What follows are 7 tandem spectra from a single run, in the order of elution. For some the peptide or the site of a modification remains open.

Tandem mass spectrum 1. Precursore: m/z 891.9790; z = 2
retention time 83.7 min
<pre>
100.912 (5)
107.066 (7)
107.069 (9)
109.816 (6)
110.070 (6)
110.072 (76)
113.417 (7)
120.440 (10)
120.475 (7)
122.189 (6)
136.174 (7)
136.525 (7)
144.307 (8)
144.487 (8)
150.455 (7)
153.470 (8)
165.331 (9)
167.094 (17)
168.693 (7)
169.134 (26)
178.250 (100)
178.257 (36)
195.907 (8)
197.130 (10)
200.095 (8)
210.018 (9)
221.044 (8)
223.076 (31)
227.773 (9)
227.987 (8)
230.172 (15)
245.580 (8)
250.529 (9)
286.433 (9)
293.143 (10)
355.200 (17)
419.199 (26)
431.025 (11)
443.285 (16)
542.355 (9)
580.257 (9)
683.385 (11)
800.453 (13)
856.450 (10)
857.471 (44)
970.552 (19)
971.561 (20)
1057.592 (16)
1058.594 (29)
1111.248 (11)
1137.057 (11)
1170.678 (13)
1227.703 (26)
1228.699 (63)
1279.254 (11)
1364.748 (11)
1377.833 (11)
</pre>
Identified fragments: 223.076 y2 +GM[+15.9949], 419.199 y4 +PV, 443.285 b2 +[+229.1629]-VN, 542.355 b3 +V, 800.453 b6 +NGS, 857.471 b7 +G, 970.552 b8 +I, 1057.592 b9 +S, 1170.678 b10 +L, 1227.703 b11 +G, 1364.748 b12 +H, 355.200 y4-64, 110.072 imm(H), 230.172 cleaved tag, 971.561 b8 iso1
Proposed peptide: [+229.1629]-VNVNGSGISLGHPVGM[+15.9949], probability 0.85; else [+229.1629]-VNVNGSGISLGHP[+15.9949]VGM, probability 0.10
These differ only in where the modification sits.
Precursor error: +7.7 ppm | Bonds covered: 10 of 15 | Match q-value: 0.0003 | Source protein: Acetyl-CoA acetyltransferase (Dhaf_3545, B8FQA2) | Measured neutral mass: 1781.943 Da

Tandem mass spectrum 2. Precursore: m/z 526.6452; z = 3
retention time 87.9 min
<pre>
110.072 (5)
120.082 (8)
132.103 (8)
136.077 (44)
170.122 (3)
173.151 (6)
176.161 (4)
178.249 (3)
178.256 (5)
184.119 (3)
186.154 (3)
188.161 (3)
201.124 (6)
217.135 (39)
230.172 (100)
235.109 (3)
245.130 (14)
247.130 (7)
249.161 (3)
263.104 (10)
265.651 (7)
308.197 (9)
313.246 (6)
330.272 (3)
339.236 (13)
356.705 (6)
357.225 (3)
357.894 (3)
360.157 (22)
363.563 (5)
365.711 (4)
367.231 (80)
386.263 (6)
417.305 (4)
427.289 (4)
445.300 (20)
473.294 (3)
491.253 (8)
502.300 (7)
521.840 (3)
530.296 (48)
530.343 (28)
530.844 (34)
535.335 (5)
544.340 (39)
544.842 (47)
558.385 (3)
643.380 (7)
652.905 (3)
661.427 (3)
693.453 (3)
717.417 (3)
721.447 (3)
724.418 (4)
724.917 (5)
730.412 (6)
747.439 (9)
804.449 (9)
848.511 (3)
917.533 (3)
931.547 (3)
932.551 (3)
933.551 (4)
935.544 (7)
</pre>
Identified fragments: 132.103 y1 +L, 247.130 y2 +D, 491.253 y4 +PF, 848.511 y5 +K[+229.1629], 935.544 y6 +S, 367.231 b1 +[+229.1629]-H, 184.119 b1^2+, 530.296 b2 +Y, 265.651 b2^2+, 643.380 b3 +I, 730.412 b4 +S, 365.711 b4^2+, 544.340 b5^2+ +K[+229.1629], 917.533 y6-18, 356.705 b4-18^2+, 535.335 b5-18^2+, 339.236 a1, 502.300 a2, 201.124 internal IS, 217.135 internal PF-28, 235.109 internal FD-28, 245.130 internal PF, 263.104 internal FD, 360.157 internal PFD, 417.305 internal SK[+229.1629]-28, 427.289 internal SK[+229.1629]-18, 445.300 internal SK[+229.1629], 558.385 internal ISK[+229.1629], 717.417 internal K[+229.1629]PFD, 721.447 internal YISK[+229.1629], 110.072 imm(H), 120.082 imm(F), 136.077 imm(Y), 230.172 cleaved tag, 544.842 b5^2+ iso1
Proposed peptide: [+229.1629]-HYISK[+229.1629]PFDL, probability 0.99
Precursor error: +7.5 ppm | Bonds covered: 7 of 8 | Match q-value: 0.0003 | Source protein: Stage 0 sporulation protein A homolog (Dhaf_4841, B8FZ84) | Measured neutral mass: 1576.914 Da

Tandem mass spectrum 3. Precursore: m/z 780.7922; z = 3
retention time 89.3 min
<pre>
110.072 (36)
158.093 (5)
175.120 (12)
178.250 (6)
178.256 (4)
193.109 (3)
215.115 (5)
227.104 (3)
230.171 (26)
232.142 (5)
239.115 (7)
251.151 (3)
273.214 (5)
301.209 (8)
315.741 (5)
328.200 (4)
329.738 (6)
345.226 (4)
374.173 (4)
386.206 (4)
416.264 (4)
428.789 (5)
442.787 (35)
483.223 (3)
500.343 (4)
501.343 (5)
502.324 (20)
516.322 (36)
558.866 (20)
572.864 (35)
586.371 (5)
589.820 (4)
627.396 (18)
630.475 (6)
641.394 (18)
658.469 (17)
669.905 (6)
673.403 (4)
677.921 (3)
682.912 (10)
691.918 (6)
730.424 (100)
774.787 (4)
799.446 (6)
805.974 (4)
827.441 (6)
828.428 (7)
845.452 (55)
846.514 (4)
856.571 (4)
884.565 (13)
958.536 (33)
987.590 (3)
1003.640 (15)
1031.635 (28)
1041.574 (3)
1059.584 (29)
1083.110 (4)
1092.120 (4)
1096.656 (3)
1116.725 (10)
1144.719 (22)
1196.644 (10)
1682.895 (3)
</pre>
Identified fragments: 175.120 y1 +R, 232.142 y2 +G, 345.226 y3 +I, 416.264 y4 +A, 586.371 y6 +GL, 673.403 y7 +S, 730.424 y8 +G, 845.452 y9 +N[+0.9840], 958.536 y10 +L, 1059.584 y11 +T, 1196.644 y12 +H, 1682.895 y16, 301.209 b1 +[+229.1629]-A, 658.469 b2 +K[+229.1629], 329.738 b2^2+, 884.565 b4 +PE, 442.787 b4^2+, 1031.635 b5 +F, 516.322 b5^2+, 1144.719 b6 +L, 572.864 b6^2+, 641.394 b7^2+ +H, 691.918 b8^2+ +T, 805.974 b10^2+ +LN[+0.9840], 158.093 y1-17, 215.115 y2-17, 328.200 y3-17, 827.441 y9-18, 828.428 y9-17, 1041.574 y11-18, 589.820 y12-18^2+, 682.912 b8-18^2+, 273.214 a1, 630.475 a2, 856.571 a4, 1003.640 a5, 1116.725 a6, 774.787 prec-18^3+, 227.104 internal PE, 239.115 internal HT, 251.151 internal LH, 374.173 internal PEF, 110.072 imm(H), 230.171 cleaved tag
Proposed peptide: [+229.1629]-AK[+229.1629]PEFLHTLN[+0.9840]GSGLAIGR, probability 0.99
Precursor error: +7.7 ppm | Bonds covered: 15 of 17 | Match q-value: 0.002 | Source protein: Serine--tRNA ligase (serS, B8FXX3) | Measured neutral mass: 2339.355 Da

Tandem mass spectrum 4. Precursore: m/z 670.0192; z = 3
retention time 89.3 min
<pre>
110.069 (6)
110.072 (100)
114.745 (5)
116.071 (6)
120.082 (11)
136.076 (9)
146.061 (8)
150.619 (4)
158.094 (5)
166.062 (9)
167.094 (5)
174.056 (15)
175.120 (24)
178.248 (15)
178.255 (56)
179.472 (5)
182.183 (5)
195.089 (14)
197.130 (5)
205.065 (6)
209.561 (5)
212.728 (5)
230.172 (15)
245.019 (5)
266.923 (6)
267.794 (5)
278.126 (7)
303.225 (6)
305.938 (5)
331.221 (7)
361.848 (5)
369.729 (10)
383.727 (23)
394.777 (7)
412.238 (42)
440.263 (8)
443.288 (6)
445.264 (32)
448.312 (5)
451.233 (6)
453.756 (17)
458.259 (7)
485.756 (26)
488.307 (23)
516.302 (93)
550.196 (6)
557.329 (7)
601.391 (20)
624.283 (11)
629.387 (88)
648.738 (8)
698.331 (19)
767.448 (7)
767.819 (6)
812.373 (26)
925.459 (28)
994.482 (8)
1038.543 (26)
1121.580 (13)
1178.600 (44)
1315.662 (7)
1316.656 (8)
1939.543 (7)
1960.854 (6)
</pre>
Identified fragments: 175.120 y1 +R, 451.233 y3 +FE, 698.331 y5 +GW[+3.9949], 812.373 y6 +N, 925.459 y7 +L, 1038.543 y8 +L, 331.221 b1 +[+229.1629]-T, 445.264 b2 +N, 516.302 b3 +A, 629.387 b4 +I, 383.727 b5^2+ +H, 412.238 b6^2+ +G, 485.756 b7^2+ +M[+15.9949], 158.094 y1-17, 624.283 y4-17, 1121.580 y9-64, 1178.600 y10-64, 1315.662 y11-64, 303.225 a1, 488.307 a3, 601.391 a4, 167.094 internal HG-28, 195.089 internal HG, 205.065 internal GM[+15.9949], 110.072 imm(H), 120.082 imm(F), 230.172 cleaved tag, 1316.656 y11-64 iso1
Proposed peptide: [+229.1629]-TNAIHGM[+15.9949]LLNGW[+3.9949]FER, probability 0.90
Precursor error: +7.9 ppm | Bonds covered: 12 of 14 | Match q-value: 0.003 | Source protein: Uroporphyrinogen decarboxylase (URO-D) domain-containing protein (Dhaf_1897, B8FQP8) | Measured neutral mass: 2007.036 Da

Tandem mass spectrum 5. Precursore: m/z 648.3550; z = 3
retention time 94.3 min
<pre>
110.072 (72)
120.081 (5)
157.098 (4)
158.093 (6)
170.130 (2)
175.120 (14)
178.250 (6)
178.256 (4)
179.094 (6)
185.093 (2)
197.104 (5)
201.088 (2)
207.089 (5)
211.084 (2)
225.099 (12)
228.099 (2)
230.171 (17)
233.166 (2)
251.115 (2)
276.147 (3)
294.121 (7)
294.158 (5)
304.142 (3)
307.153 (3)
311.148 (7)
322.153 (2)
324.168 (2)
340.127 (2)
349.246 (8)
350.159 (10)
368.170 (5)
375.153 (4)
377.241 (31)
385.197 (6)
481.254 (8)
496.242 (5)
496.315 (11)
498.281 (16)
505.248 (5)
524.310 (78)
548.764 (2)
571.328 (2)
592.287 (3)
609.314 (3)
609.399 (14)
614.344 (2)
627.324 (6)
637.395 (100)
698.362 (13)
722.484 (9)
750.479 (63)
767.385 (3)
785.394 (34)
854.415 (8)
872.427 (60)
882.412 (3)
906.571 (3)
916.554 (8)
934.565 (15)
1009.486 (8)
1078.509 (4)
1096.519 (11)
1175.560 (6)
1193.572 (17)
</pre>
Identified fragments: 175.120 y1 +R, 385.197 y3 +GH[+15.9949], 498.281 y4 +I, 627.324 y5 +E, 698.362 y6 +A, 785.394 y7 +S, 872.427 y8 +S, 1009.486 y9 +H, 505.248 y9^2+, 1096.519 y10 +S, 548.764 y10^2+, 1193.572 y11 +P, 377.241 b1 +[+229.1629]-F, 524.310 b2 +F, 637.395 b3 +L, 750.479 b4 +I, 934.565 b6 +PS, 158.093 y1-17, 311.148 y2-17, 368.170 y3-17, 481.254 y4-17, 609.314 y5-18, 767.385 y7-18, 854.415 y8-18, 496.242 y9-18^2+, 1078.509 y10-18, 1175.560 y11-18, 916.554 b6-18, 614.344 b9-18^2+, 349.246 a1, 496.315 a2, 609.399 a3, 722.484 a4, 906.571 a6, 157.098 internal PS-28, 185.093 internal PS, 197.104 internal SH-28, 201.088 internal AE, 207.089 internal SH-18, 211.084 internal GH[+15.9949], 225.099 internal SH, 304.142 internal PSH-18, 322.153 internal PSH, 324.168 internal IGH[+15.9949], 375.153 internal SSAE, 110.072 imm(H), 120.081 imm(F), 230.171 cleaved tag
Proposed peptide: [+229.1629]-FFLIPSHSSAEIGH[+15.9949]R, probability 0.75; else anything else, probability 0.25
Measured neutral mass: 1942.043 Da

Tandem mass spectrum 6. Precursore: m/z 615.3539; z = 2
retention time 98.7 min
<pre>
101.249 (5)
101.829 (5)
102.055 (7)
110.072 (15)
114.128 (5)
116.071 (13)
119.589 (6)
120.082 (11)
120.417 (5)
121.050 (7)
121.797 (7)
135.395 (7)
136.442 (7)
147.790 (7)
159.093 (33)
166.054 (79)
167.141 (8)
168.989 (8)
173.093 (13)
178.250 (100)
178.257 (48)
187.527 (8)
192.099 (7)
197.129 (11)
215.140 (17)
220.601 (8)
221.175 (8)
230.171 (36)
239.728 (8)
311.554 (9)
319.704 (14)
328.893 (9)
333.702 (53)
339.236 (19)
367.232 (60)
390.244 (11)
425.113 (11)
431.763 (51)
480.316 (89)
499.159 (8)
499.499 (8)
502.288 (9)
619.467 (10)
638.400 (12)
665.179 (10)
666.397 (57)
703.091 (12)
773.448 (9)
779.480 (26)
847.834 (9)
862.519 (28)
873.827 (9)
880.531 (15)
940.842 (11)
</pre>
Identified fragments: 166.054 y1 +M[+15.9949], 367.232 b1 +[+229.1629]-H, 480.316 b2 +L, 666.397 b3 +W, 779.480 b4 +L, 390.244 b4^2+, 880.531 b5 +T, 102.055 y1-64, 215.140 y2-64, 862.519 b5-18, 431.763 b5-18^2+, 339.236 a1, 638.400 a3, 173.093 internal TA, 110.072 imm(H), 159.093 imm(W), 230.171 cleaved tag
Proposed peptide: [+229.1629]-HLWLTAIM[+15.9949], probability 0.99
Precursor error: +7.4 ppm | Bonds covered: 6 of 7 | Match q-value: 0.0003 | Source protein: Polysulphide reductase NrfD (Dhaf_0260, B8G0Q9) | Measured neutral mass: 1228.693 Da

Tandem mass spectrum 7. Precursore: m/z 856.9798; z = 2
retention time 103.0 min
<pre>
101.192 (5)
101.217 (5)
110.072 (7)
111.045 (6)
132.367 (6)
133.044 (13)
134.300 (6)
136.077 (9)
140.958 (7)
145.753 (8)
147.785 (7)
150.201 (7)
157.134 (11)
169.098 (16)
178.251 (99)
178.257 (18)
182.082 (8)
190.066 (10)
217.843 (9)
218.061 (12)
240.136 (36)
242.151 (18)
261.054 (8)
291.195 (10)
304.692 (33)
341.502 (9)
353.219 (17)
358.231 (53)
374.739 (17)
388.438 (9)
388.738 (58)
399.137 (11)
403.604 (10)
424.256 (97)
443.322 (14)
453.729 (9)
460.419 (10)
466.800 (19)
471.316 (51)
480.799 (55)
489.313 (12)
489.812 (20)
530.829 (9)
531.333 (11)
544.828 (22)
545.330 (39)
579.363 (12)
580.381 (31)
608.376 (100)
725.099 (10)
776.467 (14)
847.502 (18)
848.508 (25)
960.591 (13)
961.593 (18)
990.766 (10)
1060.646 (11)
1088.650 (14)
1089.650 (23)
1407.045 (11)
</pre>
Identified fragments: 182.082 y1 +Y, 399.137 y3 +C[+57.0215]G, 358.231 b1 +[+229.1629]-Q, 471.316 b2 +I, 608.376 b3 +H, 776.467 b5 +PA, 847.502 b6 +A, 424.256 b6^2+, 960.591 b7 +L, 480.799 b7^2+, 1088.650 b8 +Q, 544.828 b8^2+, 443.322 a2, 580.381 a3, 169.098 internal PA, 190.066 internal C[+57.0215]G-28, 218.061 internal C[+57.0215]G, 240.136 internal PAA, 242.151 internal LQ, 353.219 internal PAAL, 110.072 imm(H), 133.044 imm(C(cam)), 136.077 imm(Y)
Proposed peptide: [+229.1629]-QIHPAALQILC[+57.0215]GY, probability 0.99
Precursor error: +9.8 ppm | Bonds covered: 9 of 12 | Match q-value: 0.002 | Source protein: Sigma54 specific transcriptional regulator, Fis family (Dhaf_1014, B8FYI7) | Measured neutral mass: 1711.945 Da

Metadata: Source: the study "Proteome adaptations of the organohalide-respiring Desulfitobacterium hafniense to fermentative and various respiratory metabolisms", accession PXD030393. Sample from Desulfitobacterium hafniense DCB-2. Sample details: strain: DCB-2; material: cells; extract: OFF-Gel peptide fraction; fraction: 09. Protease used: trypsin. The measurements used Orbitrap Fusion Lumos as the mass spectrometer and HCD for fragmentation.